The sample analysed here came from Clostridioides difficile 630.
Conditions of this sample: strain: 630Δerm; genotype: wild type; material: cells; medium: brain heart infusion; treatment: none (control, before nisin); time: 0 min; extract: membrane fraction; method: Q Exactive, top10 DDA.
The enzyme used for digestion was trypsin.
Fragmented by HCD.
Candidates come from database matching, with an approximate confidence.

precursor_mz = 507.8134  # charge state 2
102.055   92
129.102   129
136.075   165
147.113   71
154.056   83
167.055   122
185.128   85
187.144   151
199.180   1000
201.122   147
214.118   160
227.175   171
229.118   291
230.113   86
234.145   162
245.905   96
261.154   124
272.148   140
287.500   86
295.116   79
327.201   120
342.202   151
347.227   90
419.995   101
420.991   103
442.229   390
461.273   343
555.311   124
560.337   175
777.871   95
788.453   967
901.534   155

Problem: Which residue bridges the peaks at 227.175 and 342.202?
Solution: The residue mass of aspartate (D) is 115.027, which matches the gap of 115.027.

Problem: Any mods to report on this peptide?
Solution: Negative.

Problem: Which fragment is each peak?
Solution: 147.113 = y1 +K | 234.145 = y2 +S | 347.227 = y3 +I | 461.273 = y4 +N | 560.337 = y5 +V | 788.453 = y7 +DI | 901.534 = y8 +L | 227.175 = b2 +IL | 342.202 = b3 +D | 129.102 = y1-H2O | 199.180 = a2 | 201.122 = IS internal | 214.118 = VN internal | 229.118 = LD internal | 327.201 = IVN internal | 442.229 = DIVN internal

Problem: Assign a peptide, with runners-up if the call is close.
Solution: ILDIVNISK
ID confidence: very high
Not ruled out: none in contention

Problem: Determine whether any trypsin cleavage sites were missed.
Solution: Zero missed sites.